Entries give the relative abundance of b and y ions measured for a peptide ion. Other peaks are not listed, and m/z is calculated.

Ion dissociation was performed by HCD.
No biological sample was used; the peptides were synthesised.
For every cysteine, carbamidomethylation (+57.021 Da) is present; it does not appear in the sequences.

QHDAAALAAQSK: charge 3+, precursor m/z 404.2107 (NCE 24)
m=147.1128;h=11 y1+
m=217.1239;h=7 y4++
m=234.1448;h=134 y2+
m=252.6425;h=79 y5++
m=262.1166;h=10 b5++
m=266.1248;h=18 b2+
m=297.6352;h=37 b6++
m=309.1845;h=110 y6++
m=354.1772;h=32 b7++
m=362.2034;h=70 y3+
m=381.1517;h=10 b3+
m=389.6957;h=18 b8++
m=433.2405;h=450 y4+
m=452.1888;h=56 b4+
m=504.2776;h=1000 y5+
m=523.2260;h=225 b5+
m=594.2631;h=733 b6+
m=617.3617;h=241 y6+
m=688.3988;h=51 y7+
m=707.3471;h=142 b7+
m=778.3842;h=10 b8+

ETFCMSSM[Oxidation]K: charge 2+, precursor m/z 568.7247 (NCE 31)
m=147.1128;h=310 y1+
m=231.0975;h=199 b2+
m=294.1482;h=162 y2+
m=380.1453;h=190 y6++
m=381.1802;h=332 y3+
m=453.6795;h=224 y7++
m=468.2122;h=847 y4+
m=599.2527;h=1000 y5+
m=759.2834;h=921 y6+
m=906.3518;h=529 y7+
m=1007.3995;h=30 y8+

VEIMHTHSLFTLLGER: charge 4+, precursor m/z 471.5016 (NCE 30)
m=175.1190;h=198 y1+
m=229.1183;h=199 b2+
m=237.6372;h=88 y4++
m=304.1616;h=49 y2+
m=342.2024;h=56 b3+
m=361.1830;h=1000 y3+
m=424.7078;h=45 b7++
m=468.2238;h=228 b8++
m=474.2671;h=818 y4+
m=524.7659;h=227 b9++
m=587.3511;h=112 y5+
m=598.3000;h=182 b10++
m=648.8239;h=107 b11++
m=688.3988;h=59 y6+
m=935.4404;h=61 b8+
m=1048.5244;h=24 b9+
m=1195.5929;h=15 b10+

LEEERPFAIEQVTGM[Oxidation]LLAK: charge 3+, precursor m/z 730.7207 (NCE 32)
m=147.1128;h=229 y1+
m=218.1499;h=266 y2+
m=243.1339;h=485 b2+
m=331.2340;h=131 y3+
m=375.2149;h=97 y7++
m=444.3181;h=81 y4+
m=486.7429;h=216 b8++
m=543.2849;h=195 b9++
m=591.3535;h=64 y5+
m=607.8062;h=84 b10++
m=648.3749;h=360 y6+
m=657.3203;h=149 b5+
m=721.3698;h=60 b12++
m=749.4226;h=874 y7+
m=848.4910;h=294 y8+
m=901.4414;h=141 b7+
m=972.4785;h=1000 b8+
m=974.5140;h=204 y17++
m=976.5496;h=169 y9+
m=1085.5626;h=490 b9+
m=1105.5922;h=121 y10+
m=1214.6052;h=333 b10+
m=1342.6637;h=188 b11+